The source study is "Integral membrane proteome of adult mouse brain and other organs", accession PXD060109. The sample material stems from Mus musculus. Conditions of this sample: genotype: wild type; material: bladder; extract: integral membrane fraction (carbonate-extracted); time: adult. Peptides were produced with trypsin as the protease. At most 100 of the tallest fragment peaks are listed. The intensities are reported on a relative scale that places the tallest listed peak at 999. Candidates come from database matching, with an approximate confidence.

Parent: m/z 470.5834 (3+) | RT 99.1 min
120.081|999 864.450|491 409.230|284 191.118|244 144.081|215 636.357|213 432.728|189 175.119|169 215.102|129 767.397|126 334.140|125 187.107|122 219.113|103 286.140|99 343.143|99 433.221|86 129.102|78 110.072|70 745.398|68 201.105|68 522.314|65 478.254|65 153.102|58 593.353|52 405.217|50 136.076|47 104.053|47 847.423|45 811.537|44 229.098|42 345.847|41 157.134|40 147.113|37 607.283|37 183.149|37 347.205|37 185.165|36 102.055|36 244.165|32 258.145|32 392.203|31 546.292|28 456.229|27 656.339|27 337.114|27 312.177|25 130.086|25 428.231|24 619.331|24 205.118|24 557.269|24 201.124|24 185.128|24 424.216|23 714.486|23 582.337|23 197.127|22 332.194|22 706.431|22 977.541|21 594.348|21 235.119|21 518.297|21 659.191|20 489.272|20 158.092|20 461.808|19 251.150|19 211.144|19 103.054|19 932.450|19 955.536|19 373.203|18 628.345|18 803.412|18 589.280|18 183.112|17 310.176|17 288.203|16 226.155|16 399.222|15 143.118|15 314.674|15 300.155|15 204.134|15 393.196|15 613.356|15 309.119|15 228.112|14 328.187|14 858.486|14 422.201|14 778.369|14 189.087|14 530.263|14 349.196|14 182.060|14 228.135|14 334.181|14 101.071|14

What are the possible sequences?
FADVIPMNLPHR, 0.99

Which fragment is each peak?
y1 (175.119), y2 (312.177), y3 (409.230), y3²⁺ (205.118), y4 (522.314), y5 (636.357), y6 (767.397), y7 (864.450), y7²⁺ (432.728), y8 (977.541), y8²⁺ (489.272), b2 (219.113), b3 (334.140), b5 (546.292), y1-NH3 (158.092), y3-NH3 (392.203), y5-NH3 (619.331), y7-NH3 (847.423), y7-NH3²⁺ (424.216), b2-H2O (201.105), a2 (191.118), a5 (518.297), internal IP-CO (183.149), internal DV-CO (187.107), internal IP (211.144), internal DV (215.102), internal NL (228.135), internal PM (229.098), internal PH (235.119), internal ADV (286.140), internal DVI (328.187), internal PMN (343.143), internal ADVI (399.222), internal IPMN (456.229), imm(M) (104.053), imm(H) (110.072), imm(F) (120.081)
Likely interfering peptide: DGVREVFEMATR, charge 3, m/z 470.57; its peaks: y3 (347.205), b5 (557.269), y5 (607.283), b6 (656.339), b8 (932.450)